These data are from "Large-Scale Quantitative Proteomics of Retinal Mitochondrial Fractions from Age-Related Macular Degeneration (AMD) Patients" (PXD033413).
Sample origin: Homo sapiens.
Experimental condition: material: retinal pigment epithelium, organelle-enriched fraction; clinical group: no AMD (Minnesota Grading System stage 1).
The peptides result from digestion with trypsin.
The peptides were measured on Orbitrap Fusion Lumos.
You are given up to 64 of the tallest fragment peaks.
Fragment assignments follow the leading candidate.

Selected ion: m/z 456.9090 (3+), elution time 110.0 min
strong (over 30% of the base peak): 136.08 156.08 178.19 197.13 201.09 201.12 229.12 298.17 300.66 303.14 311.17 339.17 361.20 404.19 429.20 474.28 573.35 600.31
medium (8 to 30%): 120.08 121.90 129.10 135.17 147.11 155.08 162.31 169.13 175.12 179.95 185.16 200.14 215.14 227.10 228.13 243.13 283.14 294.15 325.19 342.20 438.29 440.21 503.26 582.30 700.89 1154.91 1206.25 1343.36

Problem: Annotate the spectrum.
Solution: 156.08 = y1 +H, 303.14 = y2 +F, 404.19 = y3 +T, 503.26 = y4 +V, 600.31 = y5 +P, 300.66 = y5²⁺, 201.09 = b2 +AE, 429.20 = b4 +VE, 582.30 = y5-H2O, 298.17 = int. PVT, 325.19 = int. NIP, 342.20 = int. VEI, 120.08 = immonium F

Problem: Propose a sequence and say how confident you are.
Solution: AEVEINIPVTFH - 99%

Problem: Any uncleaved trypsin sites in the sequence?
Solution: Missed cleavages: none.

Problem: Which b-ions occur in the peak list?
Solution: b2 and b4.

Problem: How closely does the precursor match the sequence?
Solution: The calculated value is m/z 456.9101, and the resulting error is -2.4 ppm.

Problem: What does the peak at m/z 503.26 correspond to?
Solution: m/z 503.26 corresponds to y4, i.e. the last 4 residues (VTFH), charge 1+.